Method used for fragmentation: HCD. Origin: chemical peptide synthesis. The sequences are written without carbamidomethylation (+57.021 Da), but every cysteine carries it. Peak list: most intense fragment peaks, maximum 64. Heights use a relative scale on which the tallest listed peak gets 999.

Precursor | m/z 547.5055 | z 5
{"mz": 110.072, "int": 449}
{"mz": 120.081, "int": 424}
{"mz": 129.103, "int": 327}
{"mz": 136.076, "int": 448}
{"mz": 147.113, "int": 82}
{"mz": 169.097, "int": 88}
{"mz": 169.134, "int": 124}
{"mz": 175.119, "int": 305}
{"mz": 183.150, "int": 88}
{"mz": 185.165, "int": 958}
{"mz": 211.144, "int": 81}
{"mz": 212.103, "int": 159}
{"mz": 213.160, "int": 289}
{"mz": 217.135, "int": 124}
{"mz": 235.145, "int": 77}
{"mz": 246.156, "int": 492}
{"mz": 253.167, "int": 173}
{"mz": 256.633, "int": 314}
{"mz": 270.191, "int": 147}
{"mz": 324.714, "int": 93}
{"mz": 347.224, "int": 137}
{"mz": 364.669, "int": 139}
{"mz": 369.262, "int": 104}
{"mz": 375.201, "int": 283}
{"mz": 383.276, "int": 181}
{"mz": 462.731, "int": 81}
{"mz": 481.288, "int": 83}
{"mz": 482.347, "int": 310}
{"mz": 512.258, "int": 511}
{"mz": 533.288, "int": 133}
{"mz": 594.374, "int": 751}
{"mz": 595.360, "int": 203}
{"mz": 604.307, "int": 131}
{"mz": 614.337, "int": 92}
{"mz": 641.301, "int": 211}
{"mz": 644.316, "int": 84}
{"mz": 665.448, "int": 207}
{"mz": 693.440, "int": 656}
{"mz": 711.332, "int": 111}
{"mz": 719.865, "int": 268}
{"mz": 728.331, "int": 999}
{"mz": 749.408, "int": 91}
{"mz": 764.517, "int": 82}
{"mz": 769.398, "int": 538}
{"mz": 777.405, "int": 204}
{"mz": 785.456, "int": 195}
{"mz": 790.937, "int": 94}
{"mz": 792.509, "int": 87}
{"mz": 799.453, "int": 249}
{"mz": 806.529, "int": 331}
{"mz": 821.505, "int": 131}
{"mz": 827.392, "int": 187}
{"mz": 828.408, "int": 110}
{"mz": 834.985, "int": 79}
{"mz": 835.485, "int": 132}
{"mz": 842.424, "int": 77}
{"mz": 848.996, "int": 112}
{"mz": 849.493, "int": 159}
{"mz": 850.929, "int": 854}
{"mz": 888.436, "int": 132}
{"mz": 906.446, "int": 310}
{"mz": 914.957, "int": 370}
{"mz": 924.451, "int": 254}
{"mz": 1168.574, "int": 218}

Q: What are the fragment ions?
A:
H immonium: 110.07
F immonium: 120.08
Y immonium: 136.08
y1: 175.12
internal-IP-CO: 183.15
a2: 185.17
internal-IP: 211.14
internal-PN: 212.10
b2: 213.16
y2: 246.16
y4++: 256.63
internal-LR: 270.19
y6++: 364.67
internal-VLR: 369.26
y3: 375.20
internal-LRI: 383.28
y8++: 462.73
internal-RIPN: 481.29
b4: 482.35
y4: 512.26
y5: 641.30
y12++: 719.87
y6: 728.33
y13++: 769.40
b7: 806.53
y14++: 850.93
y8-H2O: 906.45
y15++: 914.96
y8: 924.45
y10: 1168.57

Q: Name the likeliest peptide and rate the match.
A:
- IVLRIPNVQYVNRPFPVSEHEAR (almost certain, 99%)